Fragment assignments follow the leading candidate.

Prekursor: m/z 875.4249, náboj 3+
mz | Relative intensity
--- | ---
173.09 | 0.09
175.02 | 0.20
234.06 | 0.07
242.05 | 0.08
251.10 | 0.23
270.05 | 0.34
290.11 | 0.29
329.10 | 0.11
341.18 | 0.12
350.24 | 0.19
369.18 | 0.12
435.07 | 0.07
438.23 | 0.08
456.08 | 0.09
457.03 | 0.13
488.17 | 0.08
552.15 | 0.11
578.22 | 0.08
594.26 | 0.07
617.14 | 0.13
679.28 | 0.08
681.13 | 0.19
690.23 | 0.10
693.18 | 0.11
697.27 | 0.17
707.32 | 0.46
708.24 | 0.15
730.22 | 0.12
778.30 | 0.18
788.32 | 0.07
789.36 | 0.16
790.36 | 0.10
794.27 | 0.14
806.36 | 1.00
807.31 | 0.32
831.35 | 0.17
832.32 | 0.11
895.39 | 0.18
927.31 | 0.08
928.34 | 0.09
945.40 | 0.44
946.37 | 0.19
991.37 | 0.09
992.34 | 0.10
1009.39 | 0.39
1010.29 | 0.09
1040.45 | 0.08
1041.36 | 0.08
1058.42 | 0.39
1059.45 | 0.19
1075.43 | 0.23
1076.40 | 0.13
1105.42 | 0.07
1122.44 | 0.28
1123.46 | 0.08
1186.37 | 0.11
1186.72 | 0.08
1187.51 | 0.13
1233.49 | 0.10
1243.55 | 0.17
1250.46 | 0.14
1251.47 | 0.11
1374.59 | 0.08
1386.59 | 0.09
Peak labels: y1 +R = 175.02, y2 +D = 290.11, y4 +M[Oxidation]D = 552.15, y5 +E = 681.13, y5(2+) = 341.18, y6 +L = 794.27, y7 +T = 895.39, y8 +N = 1009.39, y9 +L = 1122.44, y10 +Q = 1250.46, y21(2+) = 1187.51, b2 +LH = 251.10, b3 +V = 350.24, b5 +NN = 578.22, b6 +E = 707.32, b7 +V = 806.36, b10 +PGD = 1075.43, b13 +VSL = 1374.59, y8-H2O = 991.37, y8-NH3 = 992.34, y9-NH3 = 1105.42, y10-NH3 = 1233.49, b2-NH3 = 234.06, b6-NH3 = 690.23, b7-H2O = 788.32, b7-NH3 = 789.36, b10-NH3 = 1058.42, b12-H2O = 1243.55, b6 iso1 = 708.24, b7-NH3 iso1 = 790.36, b7 iso1 = 807.31, y8 iso1 = 1010.29, b10-NH3 iso1 = 1059.45, b10 iso1 = 1076.40, y9 iso1 = 1123.46, y10 iso1 = 1251.47
Candidate sequences:
1) LHVNNEVPGDVSLQLNTLEM[Oxidation]DDR (confidence 99%)
Precursor mass error: -0.7 ppm | Matched intensity: 66% | Bonds covered: 15 of 22 | Measured neutral mass: 2623.253 Da | Order not shown by the fragments: L1-H2, P8-D10, V11-L13, M20-D21

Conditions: The peptides come from proteins digested with trypsin. Ion dissociation was performed by HCD. The fragment scans are low resolution (about ±0.5 m/z).